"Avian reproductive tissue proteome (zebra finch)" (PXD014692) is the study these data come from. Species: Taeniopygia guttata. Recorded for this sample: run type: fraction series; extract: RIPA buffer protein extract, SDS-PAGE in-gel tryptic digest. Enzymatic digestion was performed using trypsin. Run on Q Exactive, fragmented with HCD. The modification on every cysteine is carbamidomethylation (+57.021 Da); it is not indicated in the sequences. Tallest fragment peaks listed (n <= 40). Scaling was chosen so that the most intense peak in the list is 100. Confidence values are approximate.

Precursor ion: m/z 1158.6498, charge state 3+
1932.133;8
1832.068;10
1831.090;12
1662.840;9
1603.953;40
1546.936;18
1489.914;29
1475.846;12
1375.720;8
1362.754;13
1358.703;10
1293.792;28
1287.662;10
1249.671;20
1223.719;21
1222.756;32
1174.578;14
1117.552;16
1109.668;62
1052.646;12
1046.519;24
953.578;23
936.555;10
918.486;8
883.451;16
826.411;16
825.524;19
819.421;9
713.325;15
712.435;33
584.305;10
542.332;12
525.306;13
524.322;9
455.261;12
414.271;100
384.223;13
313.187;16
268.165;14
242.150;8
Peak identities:
- 242.15: internal LQ
- 268.17: internal PVA
- 313.19: b3
- 384.22: b4
- 414.27: y4
- 455.26: b5
- 525.31: y5-NH3
- 542.33: y5
- 584.31: b6
- 712.44: y7
- 825.52: y8
- 883.45: b9
- 936.56: y9-NH3
- 953.58: y9
- 1046.52: b10
- 1052.65: y10
- 1109.67: y11
- 1117.55: b11
- 1174.58: b12
- 1222.76: y12
- 1287.66: b13
- 1293.79: y13
- 1358.70: b14
- 1489.91: y15
- 1546.94: y16
- 1603.95: y17
- 1831.09: y20
- 1932.13: y21
Peptide: ALQAAEELGYAGLAALTGGLGGPVALGVQLGLQPGLK
ID confidence: almost certain, 99%
Calculated mass: 3472.9294 Da
Error: -0.5 ppm
Explained intensity: 80%
Bond coverage: 24 of 36
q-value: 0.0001
Neutral mass: 3472.928 Da
Order not fixed by the main ion series: A1-Q3, E7-G9, A15-L16, G18-L20, P23-V24, G31-L32, P34-K37